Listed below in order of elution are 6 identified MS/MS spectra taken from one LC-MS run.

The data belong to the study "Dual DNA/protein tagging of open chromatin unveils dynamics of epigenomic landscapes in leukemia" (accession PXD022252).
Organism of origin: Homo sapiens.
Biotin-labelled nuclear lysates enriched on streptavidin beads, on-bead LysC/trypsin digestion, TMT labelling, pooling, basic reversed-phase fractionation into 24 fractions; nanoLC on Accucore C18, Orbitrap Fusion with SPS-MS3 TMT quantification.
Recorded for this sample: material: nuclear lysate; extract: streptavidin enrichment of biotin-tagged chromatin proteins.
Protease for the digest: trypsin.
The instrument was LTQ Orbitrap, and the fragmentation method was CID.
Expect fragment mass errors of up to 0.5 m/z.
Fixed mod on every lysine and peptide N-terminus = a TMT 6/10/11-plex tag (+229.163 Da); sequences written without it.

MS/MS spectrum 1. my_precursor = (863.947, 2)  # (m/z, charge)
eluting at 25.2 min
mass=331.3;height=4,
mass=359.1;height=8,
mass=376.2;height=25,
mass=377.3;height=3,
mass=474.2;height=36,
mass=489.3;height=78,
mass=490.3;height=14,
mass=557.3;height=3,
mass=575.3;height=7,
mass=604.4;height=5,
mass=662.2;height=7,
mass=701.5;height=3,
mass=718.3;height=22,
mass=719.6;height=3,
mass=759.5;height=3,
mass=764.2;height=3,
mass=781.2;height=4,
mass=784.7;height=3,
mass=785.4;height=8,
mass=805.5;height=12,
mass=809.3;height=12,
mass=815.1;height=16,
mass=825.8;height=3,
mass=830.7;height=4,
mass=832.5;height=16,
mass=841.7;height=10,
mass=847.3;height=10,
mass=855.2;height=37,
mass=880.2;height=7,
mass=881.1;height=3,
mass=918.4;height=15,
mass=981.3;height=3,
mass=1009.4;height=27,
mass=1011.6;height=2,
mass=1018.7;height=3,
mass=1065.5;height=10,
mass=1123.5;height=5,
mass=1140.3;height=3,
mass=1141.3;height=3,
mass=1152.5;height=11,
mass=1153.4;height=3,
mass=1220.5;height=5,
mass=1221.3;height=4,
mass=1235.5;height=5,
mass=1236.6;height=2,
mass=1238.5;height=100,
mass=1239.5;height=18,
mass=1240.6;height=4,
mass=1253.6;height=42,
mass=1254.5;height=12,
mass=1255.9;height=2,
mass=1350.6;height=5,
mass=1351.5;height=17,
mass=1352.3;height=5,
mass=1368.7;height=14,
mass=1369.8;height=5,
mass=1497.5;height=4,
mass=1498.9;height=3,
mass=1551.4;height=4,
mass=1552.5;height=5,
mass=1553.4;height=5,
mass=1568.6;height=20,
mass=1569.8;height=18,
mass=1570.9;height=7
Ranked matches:
1. EDTSFAENDIK (prob. 99%)
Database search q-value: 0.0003 | Species: Homo sapiens | Order taken from the database: none
Explained peaks: 331.3 [a1]; 376.2 [y1]; 377.3 [y1 isotope]; 474.2 [b2]; 489.3 [y2]; 490.3 [y2 isotope]; 557.3 [b3-H2O]; 575.3 [b3]; 604.4 [y3]; 662.2 [b4]; 718.3 [y4]; 809.3 [b5]; 847.3 [y5]; 855.2 [parent-H2O^2+]; 880.2 [b6]; 881.1 [b6 isotope]; 918.4 [y6]; 1009.4 [b7]; 1065.5 [y7]; 1123.5 [b8]; 1152.5 [y8]; 1153.4 [y8 isotope]; 1220.5 [b9-H2O]; 1235.5 [y9-H2O]; 1238.5 [b9]; 1239.5 [b9 isotope]; 1253.6 [y9]; 1254.5 [y9 isotope]; 1350.6 [y10-H2O]; 1351.5 [b10]; 1368.7 [y10]; 1369.8 [y10 isotope]

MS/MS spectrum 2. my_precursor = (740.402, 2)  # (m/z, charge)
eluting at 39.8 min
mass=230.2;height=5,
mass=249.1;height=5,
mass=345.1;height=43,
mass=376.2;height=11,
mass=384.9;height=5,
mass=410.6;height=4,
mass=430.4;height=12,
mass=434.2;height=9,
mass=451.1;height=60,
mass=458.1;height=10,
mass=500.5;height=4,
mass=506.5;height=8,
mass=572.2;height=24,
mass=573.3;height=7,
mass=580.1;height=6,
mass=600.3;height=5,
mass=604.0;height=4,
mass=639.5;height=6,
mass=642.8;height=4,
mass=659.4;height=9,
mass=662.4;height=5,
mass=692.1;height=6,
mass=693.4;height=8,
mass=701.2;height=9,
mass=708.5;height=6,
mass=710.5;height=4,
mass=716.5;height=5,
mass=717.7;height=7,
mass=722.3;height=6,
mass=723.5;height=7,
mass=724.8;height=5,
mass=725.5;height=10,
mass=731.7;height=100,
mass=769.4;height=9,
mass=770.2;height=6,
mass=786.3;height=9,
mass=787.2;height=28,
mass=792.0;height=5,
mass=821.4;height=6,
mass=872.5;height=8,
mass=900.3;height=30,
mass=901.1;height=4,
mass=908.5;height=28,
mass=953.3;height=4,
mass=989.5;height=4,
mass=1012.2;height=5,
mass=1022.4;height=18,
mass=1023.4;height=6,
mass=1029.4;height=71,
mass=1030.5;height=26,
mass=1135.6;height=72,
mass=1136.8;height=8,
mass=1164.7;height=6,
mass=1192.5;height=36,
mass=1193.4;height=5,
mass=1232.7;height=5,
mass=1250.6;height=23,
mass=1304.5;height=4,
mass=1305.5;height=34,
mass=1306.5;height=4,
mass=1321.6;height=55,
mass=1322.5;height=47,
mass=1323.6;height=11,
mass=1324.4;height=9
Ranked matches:
1. DLNSQLEYLR (prob. 99%)
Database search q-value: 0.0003 | Species: Homo sapiens | Order taken from the database: none
Explained peaks: 345.1 [b1]; 434.2 [y3-NH3]; 451.1 [y3]; 458.1 [b2]; 572.2 [b3]; 573.3 [b3 isotope]; 580.1 [y4]; 659.4 [b4]; 693.4 [y5]; 731.7 [parent-H2O^2+]; 769.4 [b5-H2O]; 787.2 [b5]; 821.4 [y6]; 900.3 [b6]; 901.1 [b6 isotope]; 908.5 [y7]; 1022.4 [y8]; 1023.4 [y8 isotope]; 1029.4 [b7]; 1030.5 [b7 isotope]; 1135.6 [y9]; 1192.5 [b8]; 1193.4 [b8 isotope]; 1305.5 [b9]; 1306.5 [b9 isotope]

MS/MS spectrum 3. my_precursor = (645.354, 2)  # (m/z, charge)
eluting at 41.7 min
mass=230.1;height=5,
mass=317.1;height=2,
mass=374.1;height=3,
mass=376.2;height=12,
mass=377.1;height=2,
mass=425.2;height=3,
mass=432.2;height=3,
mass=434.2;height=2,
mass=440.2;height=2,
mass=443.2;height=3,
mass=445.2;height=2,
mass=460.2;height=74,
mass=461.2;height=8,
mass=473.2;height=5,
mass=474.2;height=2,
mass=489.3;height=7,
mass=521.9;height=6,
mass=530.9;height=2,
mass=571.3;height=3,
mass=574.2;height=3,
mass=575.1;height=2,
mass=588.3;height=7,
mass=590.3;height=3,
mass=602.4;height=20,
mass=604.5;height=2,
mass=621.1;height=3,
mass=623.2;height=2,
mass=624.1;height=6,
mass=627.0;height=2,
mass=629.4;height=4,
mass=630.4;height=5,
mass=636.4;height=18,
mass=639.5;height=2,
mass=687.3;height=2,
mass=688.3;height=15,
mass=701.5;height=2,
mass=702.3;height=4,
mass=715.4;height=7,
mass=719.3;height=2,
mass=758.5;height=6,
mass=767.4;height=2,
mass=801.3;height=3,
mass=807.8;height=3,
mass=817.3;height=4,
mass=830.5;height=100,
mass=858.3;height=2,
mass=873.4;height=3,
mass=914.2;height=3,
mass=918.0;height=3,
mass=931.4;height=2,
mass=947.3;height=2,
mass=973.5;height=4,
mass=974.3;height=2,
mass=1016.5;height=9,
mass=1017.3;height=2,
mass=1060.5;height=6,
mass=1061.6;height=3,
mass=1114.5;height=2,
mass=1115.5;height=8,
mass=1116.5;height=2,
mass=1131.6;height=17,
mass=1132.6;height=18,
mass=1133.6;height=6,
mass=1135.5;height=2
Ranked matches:
1. SGVELDWVR (prob. 99%)
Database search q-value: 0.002 | Species: Homo sapiens | Order taken from the database: none
Explained peaks: 317.1 [b1]; 374.1 [b2]; 443.2 [y3-NH3]; 445.2 [a3]; 460.2 [y3]; 461.2 [y3 isotope]; 473.2 [b3]; 602.4 [b4]; 636.4 [parent-H2O^2+]; 688.3 [y5]; 715.4 [b5]; 817.3 [y6]; 830.5 [b6]; 973.5 [y8]; 974.3 [y8 isotope]; 1016.5 [b7]; 1017.3 [b7 isotope]; 1115.5 [b8]; 1116.5 [b8 isotope]

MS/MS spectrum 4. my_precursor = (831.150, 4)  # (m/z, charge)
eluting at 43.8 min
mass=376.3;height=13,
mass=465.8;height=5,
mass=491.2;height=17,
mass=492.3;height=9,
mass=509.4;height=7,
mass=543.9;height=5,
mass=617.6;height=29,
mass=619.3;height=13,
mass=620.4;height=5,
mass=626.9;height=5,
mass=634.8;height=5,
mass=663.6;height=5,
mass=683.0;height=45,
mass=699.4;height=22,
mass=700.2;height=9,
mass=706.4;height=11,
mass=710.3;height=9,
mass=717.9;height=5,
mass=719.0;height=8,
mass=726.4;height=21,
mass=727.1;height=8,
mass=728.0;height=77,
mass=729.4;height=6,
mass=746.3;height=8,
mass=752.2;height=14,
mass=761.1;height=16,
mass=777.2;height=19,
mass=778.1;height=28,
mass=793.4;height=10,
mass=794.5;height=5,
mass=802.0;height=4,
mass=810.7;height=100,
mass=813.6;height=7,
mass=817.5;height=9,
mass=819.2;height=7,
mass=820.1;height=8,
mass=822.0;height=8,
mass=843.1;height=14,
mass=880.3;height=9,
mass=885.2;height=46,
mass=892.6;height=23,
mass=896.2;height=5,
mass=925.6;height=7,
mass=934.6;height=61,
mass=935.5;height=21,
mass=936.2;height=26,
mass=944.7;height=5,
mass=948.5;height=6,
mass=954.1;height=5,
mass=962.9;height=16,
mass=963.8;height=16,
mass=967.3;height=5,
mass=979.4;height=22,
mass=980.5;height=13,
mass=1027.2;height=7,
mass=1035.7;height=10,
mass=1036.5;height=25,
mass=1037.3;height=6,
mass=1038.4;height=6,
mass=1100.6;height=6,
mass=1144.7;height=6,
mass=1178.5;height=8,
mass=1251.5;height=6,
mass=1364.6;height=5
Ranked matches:
1. ETASQTTSSEISSVMVGETEASSSSQDK (prob. 99%)
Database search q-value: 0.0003 | Species: Homo sapiens | Order taken from the database: E1-Q5, T19-A21
Explained peaks: 376.3 [y1]; 491.2 [y2]; 619.3 [y3]; 620.4 [y3 isotope]; 634.8 [y10^2+]; 683.0 [b11^2+]; 699.4 [y11^2+]; 706.4 [y4]; 726.4 [b12^2+]; 728.0 [y12^2+]; 729.4 [b5-NH3]; 746.3 [b5]; 793.4 [y5]; 794.5 [y5 isotope]; 810.7 [b14-H2O^2+]; 843.1 [y14^2+]; 880.3 [y6]; 885.2 [b15^2+]; 892.6 [y15^2+]; 925.6 [b16-H2O^2+]; 934.6 [b16^2+]; 936.2 [y16^2+]; 948.5 [b7]; 954.1 [b17-H2O^2+]; 962.9 [b17^2+]; 967.3 [y7]; 979.4 [y17^2+]; 1036.5 [y18^2+]; 1100.6 [y19^2+]; 1364.6 [b11]

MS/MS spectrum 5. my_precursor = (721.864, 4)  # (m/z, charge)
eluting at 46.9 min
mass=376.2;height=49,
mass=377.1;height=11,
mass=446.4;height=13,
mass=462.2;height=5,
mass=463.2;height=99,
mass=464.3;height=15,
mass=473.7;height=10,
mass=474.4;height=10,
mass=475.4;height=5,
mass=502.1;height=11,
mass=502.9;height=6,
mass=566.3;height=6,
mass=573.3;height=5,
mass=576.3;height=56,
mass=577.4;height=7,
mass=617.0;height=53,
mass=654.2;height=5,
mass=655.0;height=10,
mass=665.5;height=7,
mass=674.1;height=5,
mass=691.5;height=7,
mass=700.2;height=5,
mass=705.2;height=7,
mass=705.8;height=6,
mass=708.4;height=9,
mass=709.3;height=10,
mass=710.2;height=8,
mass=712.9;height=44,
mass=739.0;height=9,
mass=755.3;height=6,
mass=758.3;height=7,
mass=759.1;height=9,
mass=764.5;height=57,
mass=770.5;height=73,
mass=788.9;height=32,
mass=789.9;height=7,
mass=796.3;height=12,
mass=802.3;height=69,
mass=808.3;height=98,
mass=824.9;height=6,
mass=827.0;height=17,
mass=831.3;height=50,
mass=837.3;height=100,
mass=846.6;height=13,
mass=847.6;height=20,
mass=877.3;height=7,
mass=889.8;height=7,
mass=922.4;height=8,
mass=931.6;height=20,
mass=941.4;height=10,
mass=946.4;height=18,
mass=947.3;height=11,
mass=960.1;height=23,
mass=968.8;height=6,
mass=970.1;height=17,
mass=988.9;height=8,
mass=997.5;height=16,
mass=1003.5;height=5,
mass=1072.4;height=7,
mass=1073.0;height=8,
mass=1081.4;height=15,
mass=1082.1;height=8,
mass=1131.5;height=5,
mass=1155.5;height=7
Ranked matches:
1. AMQGTEVGQTDQTDSTGGPAFLSK (prob. 99%)
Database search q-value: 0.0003 | Species: Homo sapiens | Order taken from the database: A1-V7, D11-Q12, T16-G17, P19-A20
Explained peaks: 376.2 [y1]; 377.1 [y1 isotope]; 446.4 [y6^2+]; 463.2 [y2]; 464.3 [y2 isotope]; 473.7 [b7^2+]; 576.3 [y3]; 577.4 [y3 isotope]; 617.0 [b10^2+]; 655.0 [y11^2+]; 705.8 [y12^2+]; 788.9 [b13^2+]; 827.0 [y14^2+]; 837.3 [b14-H2O^2+]; 846.6 [b14^2+]; 877.3 [y15^2+]; 889.8 [b15^2+]; 941.4 [y16^2+]; 946.4 [b7]; 947.3 [b7 isotope]; 960.1 [b17-H2O^2+]; 968.8 [b17^2+]; 970.1 [y17^2+]; 997.5 [b18^2+]; 1003.5 [b8]; 1072.4 [b20-H2O^2+]; 1081.4 [b20^2+]; 1131.5 [b9]

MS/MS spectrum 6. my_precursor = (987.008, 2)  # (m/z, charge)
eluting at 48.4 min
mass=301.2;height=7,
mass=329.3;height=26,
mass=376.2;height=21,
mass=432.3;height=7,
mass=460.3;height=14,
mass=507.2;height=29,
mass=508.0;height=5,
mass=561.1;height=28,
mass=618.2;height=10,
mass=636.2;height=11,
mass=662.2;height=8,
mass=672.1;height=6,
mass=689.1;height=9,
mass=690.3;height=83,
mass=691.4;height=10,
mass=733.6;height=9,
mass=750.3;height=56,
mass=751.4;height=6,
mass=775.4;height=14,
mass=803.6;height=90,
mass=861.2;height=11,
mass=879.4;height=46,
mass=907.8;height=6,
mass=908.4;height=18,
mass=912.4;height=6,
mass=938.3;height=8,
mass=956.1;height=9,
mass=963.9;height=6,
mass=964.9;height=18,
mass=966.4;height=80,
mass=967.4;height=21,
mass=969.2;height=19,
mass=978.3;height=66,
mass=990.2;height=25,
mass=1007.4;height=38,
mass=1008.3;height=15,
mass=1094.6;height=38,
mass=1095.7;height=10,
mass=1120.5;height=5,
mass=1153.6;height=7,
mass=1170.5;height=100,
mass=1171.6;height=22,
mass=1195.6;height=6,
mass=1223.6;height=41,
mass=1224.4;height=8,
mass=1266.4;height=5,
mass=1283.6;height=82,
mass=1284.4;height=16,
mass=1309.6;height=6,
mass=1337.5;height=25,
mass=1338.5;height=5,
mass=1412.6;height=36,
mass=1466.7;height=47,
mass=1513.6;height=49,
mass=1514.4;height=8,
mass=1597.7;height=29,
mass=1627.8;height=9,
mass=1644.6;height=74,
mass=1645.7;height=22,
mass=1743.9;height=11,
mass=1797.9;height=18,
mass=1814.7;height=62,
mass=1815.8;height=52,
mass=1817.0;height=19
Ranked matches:
1. VMTELYQENEMK (prob. 99%)
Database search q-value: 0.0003 | Order taken from the database: none
Explained peaks: 301.2 [a1]; 329.3 [b1]; 376.2 [y1]; 432.3 [a2]; 460.3 [b2]; 507.2 [y2]; 508.0 [y2 isotope]; 561.1 [b3]; 618.2 [y3-H2O]; 636.2 [y3]; 662.2 [a4]; 672.1 [b4-H2O]; 690.3 [b4]; 691.4 [b4 isotope]; 750.3 [y4]; 751.4 [y4 isotope]; 775.4 [a5]; 803.6 [b5]; 879.4 [y5]; 966.4 [b6]; 967.4 [b6 isotope]; 978.3 [parent-H2O^2+]; 1007.4 [y6]; 1008.3 [y6 isotope]; 1094.6 [b7]; 1095.7 [b7 isotope]; 1153.6 [y7-NH3]; 1170.5 [y7]; 1171.6 [y7 isotope]; 1195.6 [a8]; 1223.6 [b8]; 1224.4 [b8 isotope]; 1266.4 [y8-NH3]; 1283.6 [y8]; 1284.4 [y8 isotope]; 1309.6 [a9]; 1337.5 [b9]; 1338.5 [b9 isotope]; 1412.6 [y9]; 1466.7 [b10]; 1513.6 [y10]; 1597.7 [b11]; 1627.8 [y11-NH3]; 1644.6 [y11]; 1645.7 [y11 isotope]